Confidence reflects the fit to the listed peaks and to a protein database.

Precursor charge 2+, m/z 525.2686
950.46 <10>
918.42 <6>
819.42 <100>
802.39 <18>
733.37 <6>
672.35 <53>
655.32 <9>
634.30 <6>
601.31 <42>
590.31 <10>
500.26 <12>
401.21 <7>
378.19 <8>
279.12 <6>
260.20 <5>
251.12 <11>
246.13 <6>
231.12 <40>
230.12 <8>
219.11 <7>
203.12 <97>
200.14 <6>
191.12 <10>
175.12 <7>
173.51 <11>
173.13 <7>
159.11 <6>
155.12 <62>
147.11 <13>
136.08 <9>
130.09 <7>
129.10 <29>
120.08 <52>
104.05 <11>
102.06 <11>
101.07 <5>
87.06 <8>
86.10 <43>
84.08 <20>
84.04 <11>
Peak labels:
230.12  y2 +PN
500.26  y4 +NR
601.31  y5 +T
672.35  y6 +A
819.42  y7 +F
950.46  y8 +M
231.12  b2 +VM
378.19  b3 +F
655.32  y6-NH3
802.39  y7-NH3
401.21  y7-H2O++
203.12  a2
191.12  int(FA-CO)
219.11  int(FA)
251.12  int(MF-CO)
279.12  int(MF)
87.06  Imm-N
104.05  Imm-M
120.08  Imm-F
Candidate sequences:
* VMFATNRPN	near certain, 99%
Chemical formula: C45H72N14O13S
Calculated monoisotopic mass: 1048.5124 Da
Mass error: +9.8 ppm
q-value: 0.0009
Organism: Saccharomyces cerevisiae
Precursor neutral mass: 1048.523 Da
Peptide ends: one end was not made by the enzyme
Order not fixed by the main ion series: N6-R7, P8-N9

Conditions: This sample is of Saccharomyces cerevisiae origin. Experimental condition: method: nano C18 LC, Orbitrap Fusion DDA, label-free. Digest: trypsin. The spectra were recorded with HCD fragmentation.